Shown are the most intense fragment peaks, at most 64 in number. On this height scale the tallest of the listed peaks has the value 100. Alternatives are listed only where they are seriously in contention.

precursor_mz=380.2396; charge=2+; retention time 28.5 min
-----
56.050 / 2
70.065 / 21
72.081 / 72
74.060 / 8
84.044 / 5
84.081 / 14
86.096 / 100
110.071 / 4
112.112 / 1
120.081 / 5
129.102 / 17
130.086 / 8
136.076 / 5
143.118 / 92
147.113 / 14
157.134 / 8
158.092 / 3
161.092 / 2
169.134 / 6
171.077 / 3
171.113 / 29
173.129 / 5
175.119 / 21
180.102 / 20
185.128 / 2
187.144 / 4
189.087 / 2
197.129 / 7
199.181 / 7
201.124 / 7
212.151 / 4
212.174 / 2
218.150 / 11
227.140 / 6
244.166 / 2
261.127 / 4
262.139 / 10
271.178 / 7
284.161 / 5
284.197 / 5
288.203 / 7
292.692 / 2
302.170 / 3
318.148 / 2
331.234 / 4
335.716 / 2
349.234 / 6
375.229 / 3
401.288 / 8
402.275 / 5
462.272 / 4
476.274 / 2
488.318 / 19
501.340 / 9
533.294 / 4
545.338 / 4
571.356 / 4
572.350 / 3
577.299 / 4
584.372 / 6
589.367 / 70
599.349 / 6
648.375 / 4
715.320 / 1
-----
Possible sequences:
1. VALSTLR (0.80)
2. LGLSKNK (0.05)
Another sequence also explains some of the peaks.
Neutral mass: 758.465 Da
Assigned peaks (top candidate): V immonium 72.081; T immonium 74.060; L/I immonium 86.096; a2 143.118; int. AL-CO 157.134; y1-NH3 158.092; int. ST-CO 161.092; int. ST-H2O 171.077; b2 171.113; int. LS-CO 173.129; y1 175.119; int. AL 185.128; int. ST 189.087; int. LS 201.124; y2-NH3 271.178; int. LST-H2O 284.161; b3 284.197; y2 288.203; int. LST 302.170; y5-H2O 571.356; y5 589.367
Probable second peptide in the scan: LM[Oxidation]VALAK [z=2] - y1 147.113; y2 218.150; b2 261.127; y3 331.234; y4 402.275; y5 501.340; y6 648.375

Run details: The sample analysed here came from Homo sapiens. Human aortic valve leaflets from heart transplant donors (controls) and from patients with calcific aortic valve disease, the latter split into noncalcified and calcified regions, were profiled by extracellular matrix proteomics to study hyalectan remodelling. This dataset holds the guanidine hydrochloride (core matrisome) extracts. The sample: material: aortic valve leaflet; extract: 4 M guanidine hydrochloride extract (core matrisome), deglycosylated. Peptides were generated by digestion with trypsin. Fragmentation: HCD; instrument: Q Exactive HF.